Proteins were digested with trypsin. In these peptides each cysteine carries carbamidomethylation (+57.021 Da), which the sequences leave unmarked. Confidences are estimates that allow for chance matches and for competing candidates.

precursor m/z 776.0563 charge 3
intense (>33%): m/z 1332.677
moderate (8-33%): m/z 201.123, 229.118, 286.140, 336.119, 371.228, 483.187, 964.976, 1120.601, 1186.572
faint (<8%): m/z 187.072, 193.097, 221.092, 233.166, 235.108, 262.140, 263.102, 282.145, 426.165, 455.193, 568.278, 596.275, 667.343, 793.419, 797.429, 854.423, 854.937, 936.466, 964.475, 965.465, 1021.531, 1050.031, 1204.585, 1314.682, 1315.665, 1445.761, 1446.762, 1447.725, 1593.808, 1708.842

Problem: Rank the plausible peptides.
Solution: VEGIGYDFIPDVLDREFVDK [0.99]

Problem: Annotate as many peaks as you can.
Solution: {"187.072": "int. EG", "193.097": "int. GY-CO", "201.123": "a2", "221.092": "int. GY", "229.118": "b2", "235.108": "int. DF-CO", "262.140": "y2", "263.102": "int. DF", "286.140": "b3", "336.119": "int. GYD", "426.165": "int. YDF", "483.187": "int. GYDF", "793.419": "y6", "964.475": "y16 2+", "1021.531": "y8", "1120.601": "y9", "1332.677": "y11", "1445.761": "y12", "1446.762": "y12 13C"}

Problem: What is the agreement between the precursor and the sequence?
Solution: Computed m/z 776.0582, giving -2.5 ppm error.

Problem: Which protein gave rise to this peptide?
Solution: Cystathionine beta-synthase (SMACR_09602, A0A8S8ZJL7), residues 244 to 263.